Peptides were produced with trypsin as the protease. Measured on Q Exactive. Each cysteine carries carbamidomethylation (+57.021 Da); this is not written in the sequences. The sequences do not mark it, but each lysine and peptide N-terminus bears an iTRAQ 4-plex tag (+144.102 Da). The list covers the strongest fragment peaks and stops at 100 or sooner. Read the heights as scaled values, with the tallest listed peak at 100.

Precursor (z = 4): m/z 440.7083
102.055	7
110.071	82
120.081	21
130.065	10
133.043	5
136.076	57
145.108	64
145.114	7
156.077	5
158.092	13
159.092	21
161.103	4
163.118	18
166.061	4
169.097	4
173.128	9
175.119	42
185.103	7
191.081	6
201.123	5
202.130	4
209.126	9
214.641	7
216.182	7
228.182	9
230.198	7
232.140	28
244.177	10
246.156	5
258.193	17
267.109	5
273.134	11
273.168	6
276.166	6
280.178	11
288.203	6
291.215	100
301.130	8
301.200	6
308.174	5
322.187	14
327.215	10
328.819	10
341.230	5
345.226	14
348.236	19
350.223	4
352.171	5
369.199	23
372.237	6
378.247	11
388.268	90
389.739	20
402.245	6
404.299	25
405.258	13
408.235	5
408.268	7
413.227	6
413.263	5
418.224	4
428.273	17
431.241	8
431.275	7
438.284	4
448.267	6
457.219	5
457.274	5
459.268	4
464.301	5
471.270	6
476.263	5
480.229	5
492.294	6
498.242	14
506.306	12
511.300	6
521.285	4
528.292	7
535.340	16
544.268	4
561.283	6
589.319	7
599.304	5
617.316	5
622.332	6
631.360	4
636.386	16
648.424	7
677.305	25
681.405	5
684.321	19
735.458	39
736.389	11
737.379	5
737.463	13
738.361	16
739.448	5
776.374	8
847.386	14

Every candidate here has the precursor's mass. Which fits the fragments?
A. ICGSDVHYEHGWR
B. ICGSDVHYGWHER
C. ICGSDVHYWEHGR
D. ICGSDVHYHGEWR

C.

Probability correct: 0.99
Labelled peaks: imm E = 102.06, imm H = 110.07, imm C(cam) = 133.04, imm Y = 136.08, whole tag = 145.11, y1-17 = 158.09, imm W = 159.09, y1 = 175.12, y3(2+) = 185.10, a1 = 230.20, y2 = 232.14, b1 = 258.19, y7(3+) = 328.82, y3-17 = 352.17, y3 = 369.20, b2 = 418.22, b7(2+) = 457.22, y4-18 = 480.23, y4 = 498.24, b4-18 = 544.27, b5 = 677.31, y5 = 684.32, b6 = 776.37, y6 = 847.39